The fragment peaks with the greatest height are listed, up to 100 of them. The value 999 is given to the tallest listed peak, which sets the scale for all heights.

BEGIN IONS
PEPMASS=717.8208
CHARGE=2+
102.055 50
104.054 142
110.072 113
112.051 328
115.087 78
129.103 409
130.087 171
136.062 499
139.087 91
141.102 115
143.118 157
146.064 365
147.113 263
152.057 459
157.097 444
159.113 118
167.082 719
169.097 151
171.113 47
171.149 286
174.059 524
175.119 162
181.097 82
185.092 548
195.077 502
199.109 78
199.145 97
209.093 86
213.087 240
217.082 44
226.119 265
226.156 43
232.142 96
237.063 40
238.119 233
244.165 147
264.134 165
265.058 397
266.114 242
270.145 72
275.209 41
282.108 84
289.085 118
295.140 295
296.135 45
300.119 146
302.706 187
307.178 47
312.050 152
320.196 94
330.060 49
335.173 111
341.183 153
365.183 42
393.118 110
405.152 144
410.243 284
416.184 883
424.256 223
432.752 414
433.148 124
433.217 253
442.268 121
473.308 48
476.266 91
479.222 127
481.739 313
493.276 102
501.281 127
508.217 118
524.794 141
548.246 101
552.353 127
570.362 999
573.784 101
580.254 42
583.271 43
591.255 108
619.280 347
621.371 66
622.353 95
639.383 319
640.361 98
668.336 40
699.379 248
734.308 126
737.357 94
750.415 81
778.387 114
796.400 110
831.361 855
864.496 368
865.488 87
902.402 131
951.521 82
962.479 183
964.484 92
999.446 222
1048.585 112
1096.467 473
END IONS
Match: (+42.01)-MDPSPQS(+79.97)PPTKK
Confidence: 0.99
Lower-ranked matches: none close
Mods: acetylation on the N-terminus and phosphorylation on S7 | Formula: C58H96N15O23PS | Share of listed intensity explained: 31% | Backbone bonds with an ion: 9 of 11 | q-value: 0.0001 | Neutral mass: 1433.627 Da | Order not shown by the fragments: P3-S4, P9-T10
Explained peaks: y(5) at 570.362 | b(1) at 174.059 | y(8)-H3PO4++ at 432.752 | y(1)-H2O at 129.103 | y(8)-H3PO4 at 864.496 | a(1) at 146.064 | y(6)-H3PO4 at 639.383 | y(8)++ at 481.739 | y(1) at 147.113 | y(7)++ at 433.217 | internal PPTK at 424.256 | y(8) at 962.479 | y(1)-NH3 at 130.087 | internal DPS at 300.119 | immonium M at 104.054 | y(10)-H3PO4++ at 524.794 | y(5)-H2O at 552.353 | b(2) at 289.085 | y(10)-H3PO4 at 1048.585 | internal PQS(+79.97) at 393.118 | y(10)++ at 573.784 | y(6) at 737.357 | y(6)-H3PO4++ at 320.196 | y(9)-H3PO4++ at 476.266 | internal DPS-H2O at 282.108 | y(9)-H3PO4 at 951.521 | y(4) at 473.308 | y(2) at 275.209

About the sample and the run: Taxonomy: Neurospora crassa. The sample: strain: FGSC 2489; genotype: wild type; medium: Vogel's salts, pre-grown on 2% sucrose; treatment: glucomannodextrins; dose: 2 mM; time: 2 minute; extract: IMAC phosphopeptide enrichment. The peptides come from proteins digested with trypsin. Tandem mass spectra were obtained on Q Exactive.